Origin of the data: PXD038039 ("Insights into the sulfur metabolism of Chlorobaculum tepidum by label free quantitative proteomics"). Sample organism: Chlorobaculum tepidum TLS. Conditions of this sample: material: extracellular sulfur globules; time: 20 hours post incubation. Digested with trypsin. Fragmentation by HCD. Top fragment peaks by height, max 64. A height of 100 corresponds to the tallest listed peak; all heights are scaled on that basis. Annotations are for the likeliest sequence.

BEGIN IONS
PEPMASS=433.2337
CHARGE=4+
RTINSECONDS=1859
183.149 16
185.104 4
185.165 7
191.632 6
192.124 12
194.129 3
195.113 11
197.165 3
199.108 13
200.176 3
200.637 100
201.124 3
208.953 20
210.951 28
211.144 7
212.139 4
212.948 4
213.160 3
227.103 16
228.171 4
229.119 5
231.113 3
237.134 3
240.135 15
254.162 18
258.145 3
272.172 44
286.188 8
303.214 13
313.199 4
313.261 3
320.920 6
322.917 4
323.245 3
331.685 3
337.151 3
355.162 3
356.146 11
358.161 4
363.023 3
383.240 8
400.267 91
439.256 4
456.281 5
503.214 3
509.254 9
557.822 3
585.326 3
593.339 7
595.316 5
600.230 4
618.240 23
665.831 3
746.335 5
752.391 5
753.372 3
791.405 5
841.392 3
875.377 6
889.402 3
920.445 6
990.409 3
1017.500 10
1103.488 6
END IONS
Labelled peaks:
200.637 y3²⁺
400.267 y3
618.240 internal PEEFD
254.162 internal PR
227.103 internal PE
240.135 internal EK-H2O
303.214 y2
199.108 internal PE-CO
192.124 y3-NH3²⁺
356.146 internal PEE
1017.500 y8
509.254 y8²⁺
286.188 y2-NH3
383.240 y3-NH3
185.165 internal VL-CO
211.144 b2-NH3
920.445 y7
229.119 internal LD
791.405 y6
456.281 b4
228.171 b2
358.161 internal LDE
439.256 b4-NH3
201.124 internal LD-CO
665.831 b11²⁺
503.214 internal PEEF
213.160 internal VL
323.245 b3-H2O
258.145 internal EK
313.261 a3
585.326 b5
200.176 a2
331.685 y5²⁺
Candidates:
1) KVLDEKPEEFDPRK [near certain]
Monoisotopic mass: 1728.9046 Da | Error: +0.6 ppm | Share of listed intensity explained: 66% | Bond coverage: 9 of 13 | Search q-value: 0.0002 | Taxon: Chlorobaculum tepidum